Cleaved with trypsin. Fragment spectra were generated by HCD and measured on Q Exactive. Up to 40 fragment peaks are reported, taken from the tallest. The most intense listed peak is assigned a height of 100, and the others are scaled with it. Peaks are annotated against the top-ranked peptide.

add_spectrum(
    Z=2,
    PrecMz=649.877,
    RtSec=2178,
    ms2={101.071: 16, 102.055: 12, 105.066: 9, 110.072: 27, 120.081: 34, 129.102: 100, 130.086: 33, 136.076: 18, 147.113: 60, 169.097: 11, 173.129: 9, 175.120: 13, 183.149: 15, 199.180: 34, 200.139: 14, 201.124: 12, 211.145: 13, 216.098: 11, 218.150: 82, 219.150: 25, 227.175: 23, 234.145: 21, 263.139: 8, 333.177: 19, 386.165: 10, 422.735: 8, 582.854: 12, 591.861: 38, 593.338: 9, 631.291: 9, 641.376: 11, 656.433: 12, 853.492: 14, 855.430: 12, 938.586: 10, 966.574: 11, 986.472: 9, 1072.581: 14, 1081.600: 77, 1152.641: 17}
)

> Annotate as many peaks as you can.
[(101.071, "immonium Q"), (129.102, "y1-H2O"), (130.086, "y1-NH3"), (147.113, "y1"), (199.180, "a2"), (200.139, "y2-H2O"), (201.124, "y2-NH3"), (218.150, "y2"), (227.175, "b2"), (333.177, "y3"), (422.735, "y8²⁺"), (593.338, "y11²⁺"), (853.492, "b8"), (966.574, "b9"), (1072.581, "y10"), (1081.600, "b10"), (1152.641, "b11")]

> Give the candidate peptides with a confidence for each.
LLLDRGGQIDAK (confident)

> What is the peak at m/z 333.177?
You are looking at y3 at m/z 333.177, which corresponds to the last 3 residues (DAK), charge 1+.

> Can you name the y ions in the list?
y1, y2, y3, y8, y10 and y11.